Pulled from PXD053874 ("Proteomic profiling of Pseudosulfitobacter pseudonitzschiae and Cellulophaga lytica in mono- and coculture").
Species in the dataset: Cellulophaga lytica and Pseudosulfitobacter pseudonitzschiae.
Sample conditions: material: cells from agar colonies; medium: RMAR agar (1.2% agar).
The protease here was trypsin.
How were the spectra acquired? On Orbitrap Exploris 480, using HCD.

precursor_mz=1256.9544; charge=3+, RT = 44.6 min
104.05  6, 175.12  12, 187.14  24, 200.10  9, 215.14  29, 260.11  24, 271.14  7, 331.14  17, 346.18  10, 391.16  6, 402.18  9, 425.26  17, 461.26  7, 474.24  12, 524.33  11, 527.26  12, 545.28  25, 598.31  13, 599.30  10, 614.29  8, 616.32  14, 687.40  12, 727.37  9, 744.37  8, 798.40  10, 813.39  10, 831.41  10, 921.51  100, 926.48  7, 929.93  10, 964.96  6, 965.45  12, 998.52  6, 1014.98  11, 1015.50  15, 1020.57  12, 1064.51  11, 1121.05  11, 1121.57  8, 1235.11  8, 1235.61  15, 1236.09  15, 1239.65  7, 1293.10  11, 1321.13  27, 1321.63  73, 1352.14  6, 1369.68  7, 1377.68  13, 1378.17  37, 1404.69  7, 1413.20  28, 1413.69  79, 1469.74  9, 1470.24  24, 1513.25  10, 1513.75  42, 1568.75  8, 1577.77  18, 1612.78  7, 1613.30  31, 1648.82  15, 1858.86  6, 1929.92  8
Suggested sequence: TIMQAAQSIALGDNDIVVAGGMENMSMVPHYVHLR, confident, 99%
PTMs: none | Calculated monoisotopic mass: 3767.8256 Da | Mass error: +4.2 ppm | Source protein: acetyl-CoA C-acetyltransferase (Celly_2417, F0RHG8) | Residues: 94-128 | Protein's organism: Cellulophaga lytica
Identified fragments: 175.12 is y1 +R; 425.26 is y3 +HL; 524.33 is y4 +V; 687.40 is y5 +Y; 921.51 is y7 +PH; 461.26 is y7^2; 1020.57 is y8 +V; 1369.68 is y11 +MSM; 1612.78 is y13 +EN; 964.96 is y17^2; 1235.11 is y22^2; 1321.13 is y24^2 +GD; 1377.68 is y25^2 +L; 1413.20 is y26^2 +A; 1469.74 is y27^2 +I; 1513.25 is y28^2 +S; 215.14 is b2 +TI; 346.18 is b3 +M; 474.24 is b4 +Q; 545.28 is b5 +A; 616.32 is b6 +A; 744.37 is b7 +Q; 831.41 is b8 +S; 1404.69 is y26-NH3^2; 1568.75 is y29-NH3^2; 527.26 is b5-H2O; 598.31 is b6-H2O; 813.39 is b8-H2O; 926.48 is b9-H2O; 187.14 is a2; 200.10 is int(QA); 260.11 is int(MQ); 271.14 is int(QAA); 331.14 is int(MQA); 402.18 is int(MQAA); 104.05 is immonium M; 965.45 is y17^2 isotope; 1235.61 is y22^2 isotope; 1321.63 is y24^2 isotope; 1378.17 is y25^2 isotope; 1413.69 is y26^2 isotope; 1470.24 is y27^2 isotope